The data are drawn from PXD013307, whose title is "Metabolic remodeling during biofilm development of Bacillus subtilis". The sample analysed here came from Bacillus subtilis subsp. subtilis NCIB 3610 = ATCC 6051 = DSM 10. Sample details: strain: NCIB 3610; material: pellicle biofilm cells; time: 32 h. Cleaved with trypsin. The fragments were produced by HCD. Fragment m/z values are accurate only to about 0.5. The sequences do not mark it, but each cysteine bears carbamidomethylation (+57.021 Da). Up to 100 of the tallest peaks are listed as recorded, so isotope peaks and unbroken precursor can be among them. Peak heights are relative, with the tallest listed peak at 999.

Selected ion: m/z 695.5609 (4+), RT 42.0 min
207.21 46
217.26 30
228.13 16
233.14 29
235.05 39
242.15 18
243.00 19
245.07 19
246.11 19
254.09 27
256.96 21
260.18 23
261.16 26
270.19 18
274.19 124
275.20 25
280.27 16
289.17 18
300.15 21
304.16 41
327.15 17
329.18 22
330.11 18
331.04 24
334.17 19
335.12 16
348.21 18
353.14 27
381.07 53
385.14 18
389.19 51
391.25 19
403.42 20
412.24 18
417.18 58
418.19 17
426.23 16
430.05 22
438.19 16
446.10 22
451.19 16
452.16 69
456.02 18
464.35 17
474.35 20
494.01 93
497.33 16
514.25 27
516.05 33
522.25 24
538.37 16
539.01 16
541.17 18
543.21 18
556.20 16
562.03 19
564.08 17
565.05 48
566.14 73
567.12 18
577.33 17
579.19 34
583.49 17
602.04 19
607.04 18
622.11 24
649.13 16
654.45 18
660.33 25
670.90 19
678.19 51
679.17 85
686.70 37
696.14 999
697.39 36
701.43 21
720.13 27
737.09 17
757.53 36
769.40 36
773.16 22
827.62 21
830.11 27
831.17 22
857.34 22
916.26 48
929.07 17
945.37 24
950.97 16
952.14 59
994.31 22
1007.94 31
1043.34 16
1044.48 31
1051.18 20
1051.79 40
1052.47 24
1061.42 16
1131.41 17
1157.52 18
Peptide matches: {"GLGTYSVSIDDQAMEHFAHGCGGDVR": "very strong, 99%"}
Modifications: only the fixed ones; Error: +0.7 ppm; Bond coverage: 10 of 25; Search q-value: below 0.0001; Protein's organism: Bacillus subtilis; Observed mass: 2778.214 Da; Residues whose order the peaks leave open: G1-G3, Y5-S6, I9-A13, M14-A18, H19-G22, V25-R26
Matched peaks:
228.13 b3
274.19 y2
329.18 b4
389.19 y3
446.10 y4
579.19 b6
654.45 b13++
660.33 b7-H2O
678.19 b7
737.09 y13++
857.34 y8
1007.94 y18++
1051.79 y19++